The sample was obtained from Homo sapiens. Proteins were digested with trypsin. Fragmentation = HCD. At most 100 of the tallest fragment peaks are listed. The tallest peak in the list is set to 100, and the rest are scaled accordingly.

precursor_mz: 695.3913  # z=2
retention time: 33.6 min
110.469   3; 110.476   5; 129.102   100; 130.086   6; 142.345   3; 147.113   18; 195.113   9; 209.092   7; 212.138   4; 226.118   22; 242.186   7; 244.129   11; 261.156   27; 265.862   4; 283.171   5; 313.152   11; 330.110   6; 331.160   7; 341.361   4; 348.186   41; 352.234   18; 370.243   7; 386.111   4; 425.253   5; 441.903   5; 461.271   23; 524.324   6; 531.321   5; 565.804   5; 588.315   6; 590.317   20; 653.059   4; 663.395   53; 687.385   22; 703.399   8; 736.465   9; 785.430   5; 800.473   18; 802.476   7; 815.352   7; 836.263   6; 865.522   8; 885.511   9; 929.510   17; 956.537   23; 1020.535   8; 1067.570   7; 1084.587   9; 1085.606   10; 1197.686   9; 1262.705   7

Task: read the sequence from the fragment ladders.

The precursor appears at m/z 695.3913 with charge 2+; its neutral mass is 1388.768 Da.

y series from the C-terminal end, starting value H2O + H+ (19.018):
y1 147.113: +128.095 = K
y2 261.156: +114.043 = N
y3 348.186: +87.030 = S
y4 461.271: +113.085 = L/I
y5 590.317: +129.046 = E
y6 703.399: +113.082 = L/I
y7 802.476: +99.077 = V
y9 1020.535: +218.059 = a gap, perhaps A + M(+15.99), or M + S
From the final y ion to the full peptide (MH+): 369.24 = a gap that this step does not resolve

b ladder from the N-terminus, baseline proton = 1.007:
b2 242.186: +241.179 = a gap, perhaps K + L/I
b3 370.243: +128.057 = Q
b5 588.315: +218.072 = a gap, perhaps A + M(+15.99), or M + S
b6 687.385: +99.070 = V
b7 800.473: +113.088 = L/I
b8 929.510: +129.037 = E

Partial sequence: {241.179}Q{218.072}VLELSNK. Mass does not tell L from I, so L stands for either.

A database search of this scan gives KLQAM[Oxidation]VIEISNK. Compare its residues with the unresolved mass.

KL weighs 241.179, for the gap of 241.179.
AM[Oxidation] weighs 218.073, for the gap of 218.072.
Peptide mass: 1388.770 Da (calculated).

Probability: 0.99
Marked peaks: 129.102: y1-H2O; 130.086: y1-NH3; 147.113: y1; 242.186: b2; 244.129: y2-NH3; 261.156: y2; 331.160: y3-NH3; 348.186: y3; 352.234: b3-H2O; 370.243: b3; 461.271: y4; 565.804: y10-H2O++; 588.315: b5; 590.317: y5; 663.395: precursor-CH4SO++; 687.385: b6; 703.399: y6; 785.430: y7-NH3; 800.473: b7; 802.476: y7; 929.510: b8; 956.537: y9-CH4SO; 1020.535: y9; 1197.686: y11-CH4SO